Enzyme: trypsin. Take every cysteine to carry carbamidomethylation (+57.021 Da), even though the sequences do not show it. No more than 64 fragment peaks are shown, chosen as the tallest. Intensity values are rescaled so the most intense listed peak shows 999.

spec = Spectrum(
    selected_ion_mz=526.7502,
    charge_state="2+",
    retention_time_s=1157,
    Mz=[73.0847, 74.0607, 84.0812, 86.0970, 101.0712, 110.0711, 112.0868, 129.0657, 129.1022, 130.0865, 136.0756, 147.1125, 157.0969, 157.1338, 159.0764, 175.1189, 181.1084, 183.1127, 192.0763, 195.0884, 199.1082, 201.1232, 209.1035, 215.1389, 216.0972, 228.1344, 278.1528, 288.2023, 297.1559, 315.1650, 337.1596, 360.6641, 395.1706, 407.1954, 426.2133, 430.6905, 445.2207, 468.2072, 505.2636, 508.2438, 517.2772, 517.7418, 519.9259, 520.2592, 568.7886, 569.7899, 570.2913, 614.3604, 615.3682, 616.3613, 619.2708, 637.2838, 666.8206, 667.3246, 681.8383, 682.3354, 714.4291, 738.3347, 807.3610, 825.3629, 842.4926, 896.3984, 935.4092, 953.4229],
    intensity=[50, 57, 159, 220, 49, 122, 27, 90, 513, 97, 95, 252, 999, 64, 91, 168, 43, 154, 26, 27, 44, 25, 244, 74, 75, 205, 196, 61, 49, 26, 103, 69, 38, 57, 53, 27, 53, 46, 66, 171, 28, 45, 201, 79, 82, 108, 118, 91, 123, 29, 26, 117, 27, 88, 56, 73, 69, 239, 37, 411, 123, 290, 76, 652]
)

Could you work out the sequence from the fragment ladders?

Charge 2+ and m/z 526.7502 put the neutral mass of the precursor at 1051.486 Da.

With water plus a proton (19.018) as the starting point, the y ladder from the C-terminus reads:
y1 147.1125: +128.0947 = K
y2 278.1528: +131.0403 = M
y3 407.1954: +129.0426 = E
y4 508.2438: +101.0484 = T
y5 637.2838: +129.0400 = E
y6 738.3347: +101.0509 = T
y7 825.3629: +87.0282 = S
y8 896.3984: +71.0355 = A
y9 953.4229: +57.0245 = G
Mass difference, last y ion to MH+: 99.07 = V

The b series goes from the N-terminus, and its starting value is a proton (1.007):
b(n) 157.0969: +156.0896 = a gap that could be R, or G + V
b(n) 228.1344: +71.0375 = A
b(n) 315.1650: +87.0306 = S

Matched peptide: VGASTETEMK. Calculated mass: 1051.486 Da.

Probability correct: 99%
Ion assignments: 147.1125 [y1] | 278.1528 [y2] | 407.1954 [y3] | 508.2438 [y4] | 637.2838 [y5] | 738.3347 [y6] | 825.3629 [y7] | 896.3984 [y8] | 953.4229 [y9] | 157.0969 [b2] | 228.1344 [b3] | 315.1650 [b4] | 130.0865 [y1-NH3] | 619.2708 [y5-H2O] | 360.6641 [y6-H2O^2+] | 807.3610 [y7-H2O] | 935.4092 [y9-H2O] | 468.2072 [y9-H2O^2+] | 297.1559 [b4-H2O] | 129.1022 [a2] | 517.7418 [precursor-H2O^2+] | 101.0712 [internal GA-CO] | 129.0657 [internal GA] | 159.0764 [internal AS] | 216.0972 [internal GAS] | 74.0607 [imm. T] | 84.0812 [imm. K-NH3]